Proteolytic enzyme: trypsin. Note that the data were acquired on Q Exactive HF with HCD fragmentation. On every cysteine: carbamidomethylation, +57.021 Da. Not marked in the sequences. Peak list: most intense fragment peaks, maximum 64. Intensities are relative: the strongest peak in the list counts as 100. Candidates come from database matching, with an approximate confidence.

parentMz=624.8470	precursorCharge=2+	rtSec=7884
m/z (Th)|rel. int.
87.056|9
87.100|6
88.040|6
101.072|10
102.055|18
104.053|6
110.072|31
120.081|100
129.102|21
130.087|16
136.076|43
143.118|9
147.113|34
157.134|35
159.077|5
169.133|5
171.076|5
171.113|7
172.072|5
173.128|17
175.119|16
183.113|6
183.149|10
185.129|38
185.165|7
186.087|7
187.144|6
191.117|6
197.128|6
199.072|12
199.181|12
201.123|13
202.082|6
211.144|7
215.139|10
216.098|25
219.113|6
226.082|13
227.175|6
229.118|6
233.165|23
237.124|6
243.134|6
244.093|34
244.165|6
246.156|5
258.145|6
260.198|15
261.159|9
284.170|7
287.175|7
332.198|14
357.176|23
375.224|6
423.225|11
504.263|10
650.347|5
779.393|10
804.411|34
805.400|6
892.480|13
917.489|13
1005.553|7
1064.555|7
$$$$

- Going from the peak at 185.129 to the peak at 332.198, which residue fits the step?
  Between the peaks lies a gap of 147.069, matching phenylalanine (F), for which the residue mass is 147.068.

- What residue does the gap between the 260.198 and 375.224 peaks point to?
  Observed difference: 115.026. Matching residue: aspartate (D). Residue mass: 115.027.

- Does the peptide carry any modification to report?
  None to report.

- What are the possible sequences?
  1. LAFLSNVEDLK [secure]

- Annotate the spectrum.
  147.113 (y1), 260.198 (y2), 375.224 (y3), 504.263 (y4), 804.411 (y7), 917.489 (y8), 1064.555 (y9), 185.129 (b2), 332.198 (b3), 129.102 (y1-H2O), 130.087 (y1-NH3), 157.134 (a2), 87.056 (imm(N)), 88.040 (imm(D)), 102.055 (imm(E)), 120.081 (imm(F))
Probably mixed in: NELLENIFEK, charge 2, m/z 624.83; its peaks: 244.093 (b2), 357.176 (b3), 423.225 (y3), 650.347 (y5), 779.393 (y6), 892.480 (y7)